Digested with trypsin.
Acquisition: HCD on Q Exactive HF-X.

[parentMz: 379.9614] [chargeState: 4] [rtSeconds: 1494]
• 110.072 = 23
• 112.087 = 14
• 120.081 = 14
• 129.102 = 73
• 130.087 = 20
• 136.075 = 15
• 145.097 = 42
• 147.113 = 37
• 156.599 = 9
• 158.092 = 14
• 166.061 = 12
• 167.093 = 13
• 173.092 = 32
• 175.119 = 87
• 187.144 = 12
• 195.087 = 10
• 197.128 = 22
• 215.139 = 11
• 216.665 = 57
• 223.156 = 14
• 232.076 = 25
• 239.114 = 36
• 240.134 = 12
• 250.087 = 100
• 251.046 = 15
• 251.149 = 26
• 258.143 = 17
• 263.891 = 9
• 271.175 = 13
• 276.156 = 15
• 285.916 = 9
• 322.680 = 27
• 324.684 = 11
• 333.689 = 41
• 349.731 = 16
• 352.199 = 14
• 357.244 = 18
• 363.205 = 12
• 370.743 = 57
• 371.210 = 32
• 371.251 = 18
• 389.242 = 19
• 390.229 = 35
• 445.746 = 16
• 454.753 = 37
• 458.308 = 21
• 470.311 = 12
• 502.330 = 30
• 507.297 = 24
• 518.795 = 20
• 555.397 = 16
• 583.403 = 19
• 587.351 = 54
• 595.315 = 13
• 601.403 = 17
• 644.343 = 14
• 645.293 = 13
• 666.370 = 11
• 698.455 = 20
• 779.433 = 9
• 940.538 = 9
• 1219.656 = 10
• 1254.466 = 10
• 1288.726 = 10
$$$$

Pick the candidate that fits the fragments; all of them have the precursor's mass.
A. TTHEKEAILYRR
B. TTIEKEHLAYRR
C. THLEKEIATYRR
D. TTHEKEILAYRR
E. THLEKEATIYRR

Answer: C (THLEKEIATYRR). b and y ion matches: 1 for A, 1 for B, 8 for C, 1 for D and 6 for E.

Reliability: confident
Peak assignments:
ion	m/z
Imm-H	110.072
Imm-R-NH3	112.087
Imm-Y	136.075
y1-NH3	158.092
y1	175.119
b2	239.114
y5-H2O^2	324.684
y5^2	333.689
b3	352.199
y6^2	390.229
y7-H2O^2	445.746
y7^2	454.753
y8^2	518.795
y5	666.370